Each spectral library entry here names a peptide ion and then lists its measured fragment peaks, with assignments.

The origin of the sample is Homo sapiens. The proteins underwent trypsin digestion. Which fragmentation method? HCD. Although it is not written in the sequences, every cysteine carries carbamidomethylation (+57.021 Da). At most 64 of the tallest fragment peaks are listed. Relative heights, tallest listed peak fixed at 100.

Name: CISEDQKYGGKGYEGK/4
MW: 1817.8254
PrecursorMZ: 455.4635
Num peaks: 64
126.055 8
129.102 52 y1-H2O
130.086 8 y1-NH3
133.043 16 a1
136.075 20 imm(Y)
147.113 8 y1
154.050 6
155.118 8
161.038 15
171.076 7
186.123 9 y2-H2O
189.087 28 int SE-CO
193.097 7 int YG-CO
201.105 10
204.134 27 y2
217.081 17 int SE
221.092 5 int YG
228.116 5
229.100 26
230.624 7
239.150 4
240.134 9
244.092 6 int DQ
244.165 5
246.127 100 a2
274.121 12 b2
279.150 4
294.167 6
315.166 7 y3-H2O
332.108 7 int SED
333.176 6 y3
341.218 6
361.153 4 b3
392.718 4
398.203 9 y8++
399.539 10
399.868 20
403.235 5
422.237 12
438.270 7
443.885 4 y12+++
446.234 4
453.701 5
460.241 6
463.205 5
479.734 18 y9++
480.895 7
496.239 4 y4
515.910 25 y14+++
535.253 5 y5-H2O
543.782 10 y10++
553.261 22 y5
592.272 4
598.805 5 y11-H2O++
599.299 13 y11-NH3++
607.811 6 y11++
656.816 5 y12-NH3++
665.324 20 y12++
729.845 6 y13++
738.376 4 y7
773.361 10 y14++
777.388 4 y8-H2O
795.398 15 y8
958.460 14 y9
Probability correct: 0.99

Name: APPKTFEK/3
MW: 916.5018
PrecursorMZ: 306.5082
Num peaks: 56
70.066 100 imm(P)
72.081 2
84.045 1 imm(E-H2O)
84.081 16 imm(K-NH3)
86.097 7
98.060 3
99.092 1
120.081 13 imm(F)
126.055 1
129.102 29 y1-H2O
130.086 8 y1-NH3
138.055 3
141.102 26 a2
147.113 12 y1
159.091 1
169.097 8 b2
175.119 2
185.165 1
215.139 1
221.128 2 int TF-CO
226.154 7 int PK
240.134 2
249.123 2 int TF
258.144 4 y2-H2O
270.163 1
274.152 3
276.155 3 y2
276.825 2
282.828 14 y7+++
287.903 2
289.117 2
319.648 1
323.207 1 int PPK
326.686 1 y5++
327.203 1 int PKT
366.207 6 y6-H2O++
371.229 1
375.212 34 y6++
378.164 2 int TFE
393.223 4
400.229 2
414.733 1 y7-H2O++
423.223 4 y3
423.739 12 y7++
506.261 1 y4-H2O
524.270 13 y4
527.256 1
534.255 1
603.312 2 int PKTFE
621.319 2
634.355 2 y5-H2O
652.365 10 y5
656.298 1
700.363 2 int PPKTFE
731.407 1 y6-H2O
749.417 9 y6
Probability correct: 0.99